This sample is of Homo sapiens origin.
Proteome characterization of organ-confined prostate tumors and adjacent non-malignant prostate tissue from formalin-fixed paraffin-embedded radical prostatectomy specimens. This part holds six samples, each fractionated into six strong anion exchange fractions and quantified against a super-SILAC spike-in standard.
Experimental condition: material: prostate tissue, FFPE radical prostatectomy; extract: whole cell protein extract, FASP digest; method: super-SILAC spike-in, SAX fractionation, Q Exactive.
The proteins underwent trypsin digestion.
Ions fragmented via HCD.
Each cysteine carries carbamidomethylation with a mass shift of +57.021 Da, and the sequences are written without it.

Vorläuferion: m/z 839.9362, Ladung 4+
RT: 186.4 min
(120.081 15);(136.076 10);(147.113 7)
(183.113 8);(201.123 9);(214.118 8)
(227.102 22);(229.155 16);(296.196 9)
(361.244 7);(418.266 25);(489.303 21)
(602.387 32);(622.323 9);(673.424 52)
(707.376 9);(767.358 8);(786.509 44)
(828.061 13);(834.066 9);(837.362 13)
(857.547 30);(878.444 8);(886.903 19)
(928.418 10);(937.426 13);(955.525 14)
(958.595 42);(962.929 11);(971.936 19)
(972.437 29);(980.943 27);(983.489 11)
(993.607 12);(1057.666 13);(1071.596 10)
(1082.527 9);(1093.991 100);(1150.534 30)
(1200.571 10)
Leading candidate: N[Deamidated]FTGRNDANPETHAFVTSPEIVTALAIAGTLK
Chance of being right: 35%
Also possible: NFTGRNDAN[Deamidated]PETHAFVTSPEIVTALAIAGTLK, probability 30%; NFTGRN[Deamidated]DANPETHAFVTSPEIVTALAIAGTLK, probability 25%
Species: Homo sapiens; Measured neutral mass: 3355.716 Da
Fragment assignments, taking the likeliest candidate:
mz,ion
147.113,y1
361.244,y3
418.266,y4
489.303,y5
602.387,y6
673.424,y7
786.509,y8
857.547,y9
958.595,y10
1057.666,y11
837.362,b15^2
886.903,b16^2
937.426,b17^2
980.943,b18^2
1093.991,b20^2
1150.534,b21^2
767.358,b21^3
834.066,b23^3
201.123,y4-NH3^2
928.418,b17-H2O^2
971.936,b18-H2O^2
972.437,b18-NH3^2
227.102,PE internal
120.081,imm(F)